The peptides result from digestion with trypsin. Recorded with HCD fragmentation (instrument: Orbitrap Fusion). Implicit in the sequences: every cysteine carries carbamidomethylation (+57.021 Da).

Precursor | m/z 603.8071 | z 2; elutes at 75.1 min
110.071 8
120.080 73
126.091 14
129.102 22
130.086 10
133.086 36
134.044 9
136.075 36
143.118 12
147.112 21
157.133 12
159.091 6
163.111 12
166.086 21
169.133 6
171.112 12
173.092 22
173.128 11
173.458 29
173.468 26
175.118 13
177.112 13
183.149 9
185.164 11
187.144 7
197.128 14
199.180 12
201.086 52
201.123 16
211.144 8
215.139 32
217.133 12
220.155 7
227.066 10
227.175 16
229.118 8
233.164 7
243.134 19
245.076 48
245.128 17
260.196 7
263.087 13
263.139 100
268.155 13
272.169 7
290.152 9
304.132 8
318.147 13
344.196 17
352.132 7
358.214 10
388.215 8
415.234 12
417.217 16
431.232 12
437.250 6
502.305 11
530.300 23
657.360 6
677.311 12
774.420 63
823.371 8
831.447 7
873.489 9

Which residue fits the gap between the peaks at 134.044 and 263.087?
gap=129.043; residue=glutamate (E); residue mass=129.043

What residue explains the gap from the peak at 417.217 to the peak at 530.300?
The separation is 113.083, consistent with leucine or isoleucine (L/I) at residue mass 113.084.

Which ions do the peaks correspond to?
F immonium at 120.080, y1 at 134.044, y2-H2O at 245.076, y2 at 263.087, b3 at 304.132, int M[+15.9949]GL at 318.147, int PFV at 344.196, int LPF at 358.214, int PFVA at 415.234, b4 at 417.217, int M[+15.9949]GLL at 431.232, a5 at 502.305, b5 at 530.300, y6 at 677.311, b7 at 774.420, b8 at 873.489

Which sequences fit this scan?
VM[+15.9949]GLLPFVAED
How sure: 0.99